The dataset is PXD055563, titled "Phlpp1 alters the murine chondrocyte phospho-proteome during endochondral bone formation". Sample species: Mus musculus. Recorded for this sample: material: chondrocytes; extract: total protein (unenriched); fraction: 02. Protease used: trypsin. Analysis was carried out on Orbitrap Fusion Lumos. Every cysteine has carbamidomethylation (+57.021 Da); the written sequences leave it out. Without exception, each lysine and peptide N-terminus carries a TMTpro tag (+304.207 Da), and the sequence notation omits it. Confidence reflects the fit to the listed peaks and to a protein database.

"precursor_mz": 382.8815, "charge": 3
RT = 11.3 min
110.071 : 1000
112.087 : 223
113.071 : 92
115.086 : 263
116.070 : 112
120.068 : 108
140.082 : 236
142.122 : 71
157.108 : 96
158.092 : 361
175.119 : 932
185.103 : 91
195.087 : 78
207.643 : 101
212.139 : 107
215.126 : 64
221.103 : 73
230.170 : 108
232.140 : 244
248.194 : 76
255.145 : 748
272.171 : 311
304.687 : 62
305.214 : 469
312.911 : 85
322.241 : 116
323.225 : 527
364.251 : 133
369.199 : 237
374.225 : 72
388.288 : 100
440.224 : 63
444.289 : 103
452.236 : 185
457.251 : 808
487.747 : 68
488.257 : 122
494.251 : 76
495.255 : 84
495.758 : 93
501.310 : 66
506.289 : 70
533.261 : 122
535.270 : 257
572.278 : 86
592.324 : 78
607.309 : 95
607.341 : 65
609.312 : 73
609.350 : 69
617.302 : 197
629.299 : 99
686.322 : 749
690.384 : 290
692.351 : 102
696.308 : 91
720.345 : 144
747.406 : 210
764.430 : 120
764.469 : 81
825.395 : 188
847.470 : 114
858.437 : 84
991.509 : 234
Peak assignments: y1 +R at 175.119, y2 +P at 272.171, y4 +GQ at 457.251, y5 +D at 572.278, y6 +G at 629.299, y7 +G at 686.322, b4 at 690.384, b5 +G at 747.406, y1-H2O at 157.108, y1-NH3 at 158.092, y2-NH3 at 255.145, y4-NH3 at 440.224, b2-NH3 at 501.310, b6-NH3 at 858.437, immonium R-NH3 at 112.087, whole tag at 305.214
Putative peptide: RGGDGQPR [0.99]
Mods: only the fixed ones | Chemical formula: C40[13C]7H80N16[15N]2O15 | Monoisotopic mass: 1145.6226 Da | Explained intensity: 44% | Bonds covered: 7 of 7 | Source protein: Tudor domain-containing protein 3 (Tdrd3, Q91W18) | Location: 719-726 | Order not shown by the fragments: none